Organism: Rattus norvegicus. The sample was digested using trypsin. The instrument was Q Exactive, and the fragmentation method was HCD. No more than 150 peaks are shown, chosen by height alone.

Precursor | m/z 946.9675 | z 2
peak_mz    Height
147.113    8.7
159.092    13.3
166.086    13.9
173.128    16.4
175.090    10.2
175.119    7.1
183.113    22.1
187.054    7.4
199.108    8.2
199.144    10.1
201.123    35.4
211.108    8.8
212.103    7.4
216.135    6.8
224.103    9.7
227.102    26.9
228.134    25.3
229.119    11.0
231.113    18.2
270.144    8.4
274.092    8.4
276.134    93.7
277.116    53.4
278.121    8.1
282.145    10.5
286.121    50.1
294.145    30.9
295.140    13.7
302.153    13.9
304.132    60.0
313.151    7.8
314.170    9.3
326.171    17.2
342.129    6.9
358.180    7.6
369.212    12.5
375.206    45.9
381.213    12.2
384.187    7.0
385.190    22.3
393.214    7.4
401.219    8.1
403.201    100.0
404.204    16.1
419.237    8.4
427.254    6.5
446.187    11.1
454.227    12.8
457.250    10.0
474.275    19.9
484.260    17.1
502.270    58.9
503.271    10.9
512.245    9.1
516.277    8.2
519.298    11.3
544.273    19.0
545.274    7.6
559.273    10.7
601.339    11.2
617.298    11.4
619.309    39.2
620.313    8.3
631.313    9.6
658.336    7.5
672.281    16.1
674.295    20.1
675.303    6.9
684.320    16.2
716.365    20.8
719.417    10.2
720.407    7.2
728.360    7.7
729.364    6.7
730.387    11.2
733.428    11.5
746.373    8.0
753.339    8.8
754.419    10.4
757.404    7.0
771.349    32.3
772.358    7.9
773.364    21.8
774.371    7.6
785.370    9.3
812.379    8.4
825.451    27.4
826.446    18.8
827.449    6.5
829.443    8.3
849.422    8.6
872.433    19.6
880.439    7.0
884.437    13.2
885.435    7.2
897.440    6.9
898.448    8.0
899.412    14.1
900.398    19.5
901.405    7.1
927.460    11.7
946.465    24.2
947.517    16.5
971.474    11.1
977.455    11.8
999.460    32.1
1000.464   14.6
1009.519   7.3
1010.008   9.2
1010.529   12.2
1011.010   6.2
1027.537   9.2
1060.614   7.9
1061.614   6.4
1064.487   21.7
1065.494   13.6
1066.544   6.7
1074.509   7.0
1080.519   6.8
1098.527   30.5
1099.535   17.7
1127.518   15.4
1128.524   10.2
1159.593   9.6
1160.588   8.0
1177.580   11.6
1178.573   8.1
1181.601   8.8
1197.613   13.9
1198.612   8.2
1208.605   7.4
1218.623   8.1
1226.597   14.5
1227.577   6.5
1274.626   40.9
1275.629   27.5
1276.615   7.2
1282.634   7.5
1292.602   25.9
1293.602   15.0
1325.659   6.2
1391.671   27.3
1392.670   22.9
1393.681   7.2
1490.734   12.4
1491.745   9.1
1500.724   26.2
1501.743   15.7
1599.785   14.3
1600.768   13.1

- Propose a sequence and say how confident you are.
  VTCVVVDISKDDPEVQF (almost certain)

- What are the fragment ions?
  166.086 [y1+] | 294.145 [y2+] | 393.214 [y3+] | 619.309 [y5+] | 977.455 [y8+] | 1064.487 [y9+] | 1177.580 [y10+] | 1292.602 [y11+] | 1391.671 [y12+] | 1490.734 [y13+] | 897.440 [y16++] | 201.123 [b2+] | 304.132 [b3+] | 403.201 [b4+] | 502.270 [b5+] | 601.339 [b6+] | 716.365 [b7+] | 829.443 [b8+] | 1159.593 [b11+] | 1274.626 [b12+] | 1500.724 [b14+] | 1599.785 [b15+] | 277.116 [y2-NH3+] | 183.113 [b2-H2O+] | 286.121 [b3-H2O+] | 385.190 [b4-H2O+] | 484.260 [b5-H2O+] | 1027.537 [b10-NH3+] | 173.128 [a2+] | 276.134 [a3+] | 375.206 [a4+] | 474.275 [a5+] | 199.108 [internal PE-CO] | 199.144 [internal VV] | 216.135 [internal SK] | 227.102 [internal PE] | 228.134 [internal VQ] | 229.119 [internal DI] | 302.153 [internal CVV] | 314.170 [internal VVD] | 326.171 [internal PEV] | 342.129 [internal DPE] | 401.219 [internal CVVV] | 427.254 [internal VVDI] | 446.187 [internal SKDD] | 454.227 [internal PEVQ] | 278.121 [y2-NH3+ 13C] | 404.204 [b4+ 13C] | 503.271 [b5+ 13C] | 620.313 [y5+ 13C] | 1065.494 [y9+ 13C] | 1160.588 [b11+ 13C] | 1178.573 [y10+ 13C] | 1275.629 [b12+ 13C] | 1293.602 [y11+ 13C] | 1392.670 [y12+ 13C] | 1393.681 [y12+ 13C2] | 1491.745 [y13+ 13C]